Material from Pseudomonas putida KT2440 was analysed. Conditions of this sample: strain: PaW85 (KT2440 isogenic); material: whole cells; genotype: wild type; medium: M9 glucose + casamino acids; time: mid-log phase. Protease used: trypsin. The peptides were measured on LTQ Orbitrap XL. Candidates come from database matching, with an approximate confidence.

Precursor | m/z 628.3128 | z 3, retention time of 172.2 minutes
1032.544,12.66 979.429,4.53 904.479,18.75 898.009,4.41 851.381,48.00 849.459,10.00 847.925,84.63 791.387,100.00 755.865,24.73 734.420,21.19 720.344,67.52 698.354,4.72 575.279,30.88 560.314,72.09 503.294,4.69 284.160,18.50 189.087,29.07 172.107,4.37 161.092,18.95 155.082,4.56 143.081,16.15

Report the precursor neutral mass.
By the relation M = (m/z − 1.00728) × 3, M is 1881.917 Da.

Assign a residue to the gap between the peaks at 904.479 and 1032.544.
That is a gap of 128.065, so it matches glutamine (Q) (residue mass 128.059).

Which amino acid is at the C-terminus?
Arginine, R.

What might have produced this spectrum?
{"STLADRFIQMC(cam)GGLSAR": 0.99}

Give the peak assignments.
a2+ 161.092, b2+ 189.087, b3-H2O+ 284.160, y5+ 503.294, y6+ 560.314, y12++ 698.354, y7+ 720.344, y13++ 755.865, y14++ 791.387, y15++ 847.925, y8+ 851.381, b8+ 904.479, y9+ 979.429, b9+ 1032.544

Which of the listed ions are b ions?
b2, b8 and b9.

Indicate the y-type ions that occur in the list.
y5, y6, y7, y8, y9, y12, y13, y14 and y15.

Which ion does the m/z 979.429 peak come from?
m/z 979.429 corresponds to y9+, i.e. the last 9 residues (QMCGGLSAR), charge 1+.